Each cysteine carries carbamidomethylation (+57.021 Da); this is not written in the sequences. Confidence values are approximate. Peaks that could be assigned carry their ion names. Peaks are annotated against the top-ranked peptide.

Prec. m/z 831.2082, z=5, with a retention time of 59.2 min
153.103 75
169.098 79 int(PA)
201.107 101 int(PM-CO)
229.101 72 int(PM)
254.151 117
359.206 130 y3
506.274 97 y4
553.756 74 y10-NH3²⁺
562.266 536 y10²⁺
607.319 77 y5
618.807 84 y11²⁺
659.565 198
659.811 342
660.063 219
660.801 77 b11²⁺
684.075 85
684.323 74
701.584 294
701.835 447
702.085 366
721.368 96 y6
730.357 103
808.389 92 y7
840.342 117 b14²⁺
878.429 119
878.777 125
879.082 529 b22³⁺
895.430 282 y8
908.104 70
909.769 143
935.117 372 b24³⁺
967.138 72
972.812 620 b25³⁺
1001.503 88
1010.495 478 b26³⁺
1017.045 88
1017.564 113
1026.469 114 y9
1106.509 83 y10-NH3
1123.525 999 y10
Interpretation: HGWGPDRRENDEDDVHQRPLPQPALLPMSSNTFPSR (confidence 0.90)
Mass error: +6.4 ppm; Cleavages seen: 13 of 35; Species: Homo sapiens

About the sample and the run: Source species: Homo sapiens. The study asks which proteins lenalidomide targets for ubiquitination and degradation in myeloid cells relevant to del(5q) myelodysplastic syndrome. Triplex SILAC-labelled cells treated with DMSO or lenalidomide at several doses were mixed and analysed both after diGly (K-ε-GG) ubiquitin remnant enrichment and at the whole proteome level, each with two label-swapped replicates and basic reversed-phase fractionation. The sample: extract: whole proteome; method: triplex SILAC (light/medium/heavy), basic reversed-phase fractionation, Q Exactive; silac mix: light DMSO, medium lenalidomide 1 uM, heavy lenalidomide 10 uM; fraction: 14. Peptides were generated by digestion with trypsin. Fragmented using HCD.